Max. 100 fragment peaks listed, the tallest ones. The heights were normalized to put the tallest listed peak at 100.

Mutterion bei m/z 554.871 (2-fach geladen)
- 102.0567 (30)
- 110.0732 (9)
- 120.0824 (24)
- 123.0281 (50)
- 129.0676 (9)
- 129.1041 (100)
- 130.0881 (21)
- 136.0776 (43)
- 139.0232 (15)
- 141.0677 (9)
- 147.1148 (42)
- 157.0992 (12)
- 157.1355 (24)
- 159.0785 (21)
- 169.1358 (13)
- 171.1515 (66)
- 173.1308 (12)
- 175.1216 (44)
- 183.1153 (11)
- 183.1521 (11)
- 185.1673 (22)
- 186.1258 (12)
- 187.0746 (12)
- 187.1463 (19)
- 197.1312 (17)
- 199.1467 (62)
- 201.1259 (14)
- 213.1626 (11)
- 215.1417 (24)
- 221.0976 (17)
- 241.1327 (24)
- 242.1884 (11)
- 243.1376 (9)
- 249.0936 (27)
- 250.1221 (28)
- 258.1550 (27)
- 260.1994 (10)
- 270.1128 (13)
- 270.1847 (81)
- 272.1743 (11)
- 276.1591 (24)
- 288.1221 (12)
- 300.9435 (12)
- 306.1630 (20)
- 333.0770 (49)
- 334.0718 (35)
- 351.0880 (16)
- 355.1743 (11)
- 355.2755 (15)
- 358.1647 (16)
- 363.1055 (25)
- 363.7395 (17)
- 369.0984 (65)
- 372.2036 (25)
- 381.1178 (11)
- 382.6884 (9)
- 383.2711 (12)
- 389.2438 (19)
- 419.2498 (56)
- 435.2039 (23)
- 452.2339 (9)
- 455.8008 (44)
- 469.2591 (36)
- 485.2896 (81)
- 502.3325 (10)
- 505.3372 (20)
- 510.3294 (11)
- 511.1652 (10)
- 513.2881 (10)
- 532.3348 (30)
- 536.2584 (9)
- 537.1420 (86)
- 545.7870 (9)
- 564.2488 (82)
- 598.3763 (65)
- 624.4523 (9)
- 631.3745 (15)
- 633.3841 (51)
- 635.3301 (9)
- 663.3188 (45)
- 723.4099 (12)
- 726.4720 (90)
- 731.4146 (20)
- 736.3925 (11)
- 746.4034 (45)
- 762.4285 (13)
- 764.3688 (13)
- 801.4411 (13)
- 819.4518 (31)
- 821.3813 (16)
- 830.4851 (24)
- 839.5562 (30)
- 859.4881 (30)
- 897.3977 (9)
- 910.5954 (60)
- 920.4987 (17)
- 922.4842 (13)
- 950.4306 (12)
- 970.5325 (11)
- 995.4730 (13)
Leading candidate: VVAIKIPNVR, 99%
Formula: C51H93N15O12
Backbone bonds with an ion: 7 of 9
Source protein: Arginine deiminase (arcA, A0AAW9JM70)
Organism: Carnobacterium maltaromaticum
Observed mass: 1107.727 Da
Labelled peaks: a2+ 171.1515; y1+ 175.1216; b2+ 199.1467; a3+ 242.1884; b3+ 270.1847; a4+ 355.2755; y6++ 363.7395; b4+ 383.2711; y8++ 455.8008; y4+ 485.2896; y9++ 505.3372; y5+ 598.3763; b6+ 624.4523; y6+ 726.4720; y7+ 839.5562; y8+ 910.5954

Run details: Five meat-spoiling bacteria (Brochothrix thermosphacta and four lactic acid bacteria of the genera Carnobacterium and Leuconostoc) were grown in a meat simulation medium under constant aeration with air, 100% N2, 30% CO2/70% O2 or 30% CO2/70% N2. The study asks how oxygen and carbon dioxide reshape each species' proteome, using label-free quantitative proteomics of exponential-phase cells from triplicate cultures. The sample: material: bacterial cells; medium: meat simulation medium; time: exponential growth phase. The digest was prepared with trypsin. Precursors were fragmented using HCD; instrument: Q Exactive HF-X.